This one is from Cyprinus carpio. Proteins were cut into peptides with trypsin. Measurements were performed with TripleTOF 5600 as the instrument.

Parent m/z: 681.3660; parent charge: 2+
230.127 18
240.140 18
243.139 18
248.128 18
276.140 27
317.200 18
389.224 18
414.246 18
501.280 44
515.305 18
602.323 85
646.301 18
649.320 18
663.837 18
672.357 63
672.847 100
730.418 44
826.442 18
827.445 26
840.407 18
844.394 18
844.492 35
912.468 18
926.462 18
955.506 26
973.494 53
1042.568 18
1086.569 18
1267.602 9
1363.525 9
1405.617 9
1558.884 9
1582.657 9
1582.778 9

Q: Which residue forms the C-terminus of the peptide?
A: R, arginine.

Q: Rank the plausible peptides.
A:
- QFLENKTSPAAR [99%]

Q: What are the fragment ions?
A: {"389.224": "b3", "414.246": "y4", "501.280": "y5", "602.323": "y6", "672.357": "parent-H2O++", "672.847": "parent-NH3++", "730.418": "y7", "826.442": "y8-H2O", "827.445": "y8-NH3", "955.506": "y9-H2O", "973.494": "y9", "1086.569": "y10"}

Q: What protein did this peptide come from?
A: Keratin 15 (LOC109051528, A0A8C2KGD9), residues 147 to 158 (shared; other genes: 1).